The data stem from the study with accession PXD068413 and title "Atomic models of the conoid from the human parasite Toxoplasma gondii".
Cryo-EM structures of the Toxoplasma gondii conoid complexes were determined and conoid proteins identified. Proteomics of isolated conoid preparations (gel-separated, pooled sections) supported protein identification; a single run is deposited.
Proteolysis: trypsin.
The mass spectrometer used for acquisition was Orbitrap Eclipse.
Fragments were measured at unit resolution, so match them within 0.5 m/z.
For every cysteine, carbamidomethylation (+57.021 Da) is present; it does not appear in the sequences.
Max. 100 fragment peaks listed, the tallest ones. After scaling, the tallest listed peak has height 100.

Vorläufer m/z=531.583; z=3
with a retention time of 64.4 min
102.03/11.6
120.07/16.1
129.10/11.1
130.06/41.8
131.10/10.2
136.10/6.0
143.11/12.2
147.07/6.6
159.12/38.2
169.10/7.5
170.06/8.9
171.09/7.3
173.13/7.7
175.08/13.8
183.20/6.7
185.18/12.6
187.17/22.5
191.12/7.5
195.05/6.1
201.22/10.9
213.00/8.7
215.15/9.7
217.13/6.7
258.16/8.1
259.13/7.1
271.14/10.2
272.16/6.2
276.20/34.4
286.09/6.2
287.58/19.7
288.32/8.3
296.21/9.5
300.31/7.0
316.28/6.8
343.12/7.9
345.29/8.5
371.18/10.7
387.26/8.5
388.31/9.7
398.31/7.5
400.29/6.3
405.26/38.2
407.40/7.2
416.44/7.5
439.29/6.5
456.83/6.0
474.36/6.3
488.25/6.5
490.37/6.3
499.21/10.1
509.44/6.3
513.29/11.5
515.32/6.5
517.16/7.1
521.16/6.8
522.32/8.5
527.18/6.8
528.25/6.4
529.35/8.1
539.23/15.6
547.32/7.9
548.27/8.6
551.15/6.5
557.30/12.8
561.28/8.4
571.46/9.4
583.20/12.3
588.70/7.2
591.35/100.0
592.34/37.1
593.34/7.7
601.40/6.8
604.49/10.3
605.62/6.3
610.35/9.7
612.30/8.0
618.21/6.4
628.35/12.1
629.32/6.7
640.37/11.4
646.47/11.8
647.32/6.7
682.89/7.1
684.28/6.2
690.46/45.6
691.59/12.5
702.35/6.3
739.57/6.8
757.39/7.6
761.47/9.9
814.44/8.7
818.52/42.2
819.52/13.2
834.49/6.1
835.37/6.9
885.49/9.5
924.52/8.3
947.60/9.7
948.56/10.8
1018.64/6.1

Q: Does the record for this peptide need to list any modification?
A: Modifications to report: none.

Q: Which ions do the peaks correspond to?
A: 175.08 = y1, 276.20 = y2, 405.26 = y3, 591.35 = y4, 296.21 = y4++, 690.46 = y5, 761.47 = y6, 818.52 = y7, 947.60 = y8, 474.36 = y8++, 1018.64 = y9, 646.47 = b6, 387.26 = y3-H2O, 371.18 = b4-H2O, 557.30 = b5-H2O, 628.35 = b6-H2O, 757.39 = b7-H2O, 814.44 = b8-H2O, 102.03 = a1, 547.32 = a5, 288.32 = b3 or b5++, 388.31 = b7++ or y3-NH3, 159.12 = imm(W), 592.34 = y4 isotope, 629.32 = b6-H2O isotope, 691.59 = y5 isotope, 819.52 = y7 isotope

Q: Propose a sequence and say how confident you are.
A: ETGTWAEGAVWETR, almost certain

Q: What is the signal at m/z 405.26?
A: At m/z 405.26: y3, corresponding to the last 3 residues (ETR), charge 1+.

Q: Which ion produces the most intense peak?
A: For m/z 591.35, the assignment is y4: the last 4 residues (WETR), charge 1+.